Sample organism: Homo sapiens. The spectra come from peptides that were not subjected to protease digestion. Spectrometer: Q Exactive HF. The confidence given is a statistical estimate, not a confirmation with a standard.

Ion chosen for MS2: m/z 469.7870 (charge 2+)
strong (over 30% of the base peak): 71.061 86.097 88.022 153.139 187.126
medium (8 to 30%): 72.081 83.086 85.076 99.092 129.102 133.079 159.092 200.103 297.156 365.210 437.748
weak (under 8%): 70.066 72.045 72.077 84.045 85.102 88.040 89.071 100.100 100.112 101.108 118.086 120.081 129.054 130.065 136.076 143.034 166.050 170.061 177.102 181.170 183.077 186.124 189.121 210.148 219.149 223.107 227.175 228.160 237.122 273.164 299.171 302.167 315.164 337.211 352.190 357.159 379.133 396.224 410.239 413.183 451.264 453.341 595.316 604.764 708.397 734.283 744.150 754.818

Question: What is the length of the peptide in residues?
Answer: It has 9 residues.

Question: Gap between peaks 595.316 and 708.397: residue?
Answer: The match is leucine or isoleucine (L/I): gap 113.081, residue mass 113.084.

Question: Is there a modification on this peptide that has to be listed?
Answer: Negative.

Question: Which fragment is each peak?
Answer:
m/z 118.09: y1 +V
m/z 200.10: b2 +AQ
m/z 299.17: b3 +V
m/z 396.22: b4 +P
m/z 595.32: b6 +AQ
m/z 708.40: b7 +L
m/z 183.08: b2-NH3
m/z 70.07: immonium P
m/z 72.08: immonium V
m/z 84.05: immonium Q-NH3
m/z 86.10: immonium L/I

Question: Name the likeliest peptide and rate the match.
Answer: AQVPAQLLV
Chance of being right: 0.95

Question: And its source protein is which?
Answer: Monocyte differentiation antigen CD14 (CD14, P08571), residues 99 to 107.